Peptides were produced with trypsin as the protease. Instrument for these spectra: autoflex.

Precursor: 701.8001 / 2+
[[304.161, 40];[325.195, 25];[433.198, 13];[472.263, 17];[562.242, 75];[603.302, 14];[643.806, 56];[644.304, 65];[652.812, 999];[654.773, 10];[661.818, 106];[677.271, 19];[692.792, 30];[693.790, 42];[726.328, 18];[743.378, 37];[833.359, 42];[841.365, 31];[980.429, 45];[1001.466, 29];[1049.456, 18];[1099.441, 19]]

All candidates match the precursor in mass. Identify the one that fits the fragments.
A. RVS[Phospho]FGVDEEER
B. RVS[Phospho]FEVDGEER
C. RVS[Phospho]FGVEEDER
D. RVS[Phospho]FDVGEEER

Option A.

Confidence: secure, 99%
Labelled peaks:
y2: 304.161
y3: 433.198
y4: 562.242
y5: 677.271
y7: 833.359
y8: 980.429
b6: 726.328
b7: 841.365
b9: 1099.441
y9-H3PO4: 1049.456
b3-H3PO4: 325.195
b4-H3PO4: 472.263
b7-H3PO4: 743.378
b9-H3PO4: 1001.466
p-H3PO4^2+: 652.812
p-H2O^2+: 692.792